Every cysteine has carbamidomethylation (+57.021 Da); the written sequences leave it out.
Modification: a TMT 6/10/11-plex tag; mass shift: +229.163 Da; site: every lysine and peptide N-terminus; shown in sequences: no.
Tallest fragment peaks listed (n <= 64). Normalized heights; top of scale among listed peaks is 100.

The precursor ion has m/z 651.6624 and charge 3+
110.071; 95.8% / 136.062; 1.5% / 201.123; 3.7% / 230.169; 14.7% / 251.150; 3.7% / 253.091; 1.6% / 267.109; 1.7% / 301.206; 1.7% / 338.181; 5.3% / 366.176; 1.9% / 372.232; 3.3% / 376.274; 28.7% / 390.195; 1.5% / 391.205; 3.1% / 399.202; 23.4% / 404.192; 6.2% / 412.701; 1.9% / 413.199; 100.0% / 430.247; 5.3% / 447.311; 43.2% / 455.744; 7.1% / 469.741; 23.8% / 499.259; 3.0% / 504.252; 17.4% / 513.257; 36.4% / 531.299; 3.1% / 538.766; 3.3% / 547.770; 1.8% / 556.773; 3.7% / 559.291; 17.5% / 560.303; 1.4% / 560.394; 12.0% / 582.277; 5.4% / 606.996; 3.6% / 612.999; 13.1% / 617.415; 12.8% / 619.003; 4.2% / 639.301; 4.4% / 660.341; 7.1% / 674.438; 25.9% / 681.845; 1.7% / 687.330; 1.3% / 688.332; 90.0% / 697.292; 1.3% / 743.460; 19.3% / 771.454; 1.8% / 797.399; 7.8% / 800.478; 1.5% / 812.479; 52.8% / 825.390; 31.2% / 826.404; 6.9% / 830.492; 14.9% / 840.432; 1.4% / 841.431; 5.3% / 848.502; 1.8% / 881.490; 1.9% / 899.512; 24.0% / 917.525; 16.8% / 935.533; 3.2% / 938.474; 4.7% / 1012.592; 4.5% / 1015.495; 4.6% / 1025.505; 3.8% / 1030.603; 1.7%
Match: AEEEHLSSS(ph)GGLAK
ID confidence: 0.95
Modifications: phosphorylation on S9; Molecular formula: C74[13C]8H136N19[15N]2O31P; Protein: Rho GTPase-activating protein 29 (ARHGAP29, Q52LW3); Protein positions: 349-362; Protein's organism: Homo sapiens; Order taken from the database: none
Peak identities: 376.274 -> y1 +K | 447.311 -> y2 +A | 560.394 -> y3 +L | 617.415 -> y4 +G | 674.438 -> y5 +G | 841.431 -> y6 +S(ph) | 1015.495 -> y8 +SS | 301.206 -> b1 +A | 430.247 -> b2 +E | 559.291 -> b3 +E | 688.332 -> b4 +E | 825.390 -> b5 +H | 413.199 -> b5^2 | 938.474 -> b6 +L | 469.741 -> b6^2 | 1025.505 -> b7 +S | 513.257 -> b7^2 | 556.773 -> b8^2 +S | 697.292 -> b11^2 +S(ph)GG | 743.460 -> y6-98 | 372.232 -> y6-98^2 | 830.492 -> y7-98 | 917.525 -> y8-98 | 1030.603 -> y9-98 | 404.192 -> b5-18^2 | 504.252 -> b7-18^2 | 547.770 -> b8-18^2 | 531.299 -> a3 | 660.341 -> a4 | 797.399 -> a5 | 619.003 -> parent-98^3 | 201.123 -> int(LS) | 251.150 -> int(HL) | 267.109 -> int(EH) | 338.181 -> int(HLS) | 110.071 -> imm(H) | 230.169 -> tag ion | 560.303 -> b3 M+1 | 826.404 -> b5 M+1

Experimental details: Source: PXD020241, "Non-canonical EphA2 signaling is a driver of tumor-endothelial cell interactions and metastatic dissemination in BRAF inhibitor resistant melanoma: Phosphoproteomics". The sample comes from Homo sapiens. Recorded on Q Exactive.